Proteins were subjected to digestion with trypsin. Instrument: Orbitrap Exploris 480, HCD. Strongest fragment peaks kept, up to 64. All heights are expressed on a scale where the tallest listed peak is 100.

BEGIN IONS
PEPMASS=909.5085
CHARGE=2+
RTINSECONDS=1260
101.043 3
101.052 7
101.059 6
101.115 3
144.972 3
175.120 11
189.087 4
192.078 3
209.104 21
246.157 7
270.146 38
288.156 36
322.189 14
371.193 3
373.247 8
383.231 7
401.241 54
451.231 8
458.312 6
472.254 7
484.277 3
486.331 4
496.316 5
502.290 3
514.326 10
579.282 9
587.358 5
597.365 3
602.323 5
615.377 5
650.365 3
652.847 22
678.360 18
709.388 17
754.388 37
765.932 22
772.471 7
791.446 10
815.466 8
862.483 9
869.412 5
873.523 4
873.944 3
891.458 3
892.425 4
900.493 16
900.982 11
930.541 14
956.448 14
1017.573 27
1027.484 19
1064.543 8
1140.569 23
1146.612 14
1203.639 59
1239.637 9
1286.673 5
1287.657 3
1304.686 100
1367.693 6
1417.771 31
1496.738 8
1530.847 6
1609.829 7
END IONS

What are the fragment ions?
175.12 [y1 +R], 246.16 [y2 +A], 458.31 [y4 +LV], 587.36 [y5 +E], 772.47 [y7 +GK], 873.52 [y8 +T], 930.54 [y9 +G], 1017.57 [y10 +S], 1146.61 [y11 +E], 1203.64 [y12 +G], 602.32 [y12++], 1304.69 [y13 +T], 652.85 [y13++], 1417.77 [y14 +I], 709.39 [y14++], 1530.85 [y15 +L], 765.93 [y15++], 815.47 [y16++ +V], 189.09 [b2 +ST], 288.16 [b3 +V], 401.24 [b4 +L], 514.33 [b5 +I], 615.38 [b6 +T], 1286.67 [y13-H2O], 1287.66 [y13-NH3], 270.15 [b3-H2O], 383.23 [b4-H2O], 496.32 [b5-H2O], 597.37 [b6-H2O], 373.25 [a4], 486.33 [a5], 900.49 [precursor-H2O++]

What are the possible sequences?
STVLITGESGTGKELVAR (confidence 99%)
Likely co-fragmented peptide: AHLEQVLASDPANPEAR, charge 2, m/z 909.46; its peaks: 209.10 [b2], 322.19 [b3], 451.23 [b4], 472.25 [y4], 678.36 [b6], 754.39 [y7], 791.45 [b7], 862.48 [b8], 869.41 [y8], 956.45 [y9], 1027.48 [y10], 1064.54 [b10], 1140.57 [y11], 1239.64 [y12], 1367.69 [y13], 1496.74 [y14], 1609.83 [y15]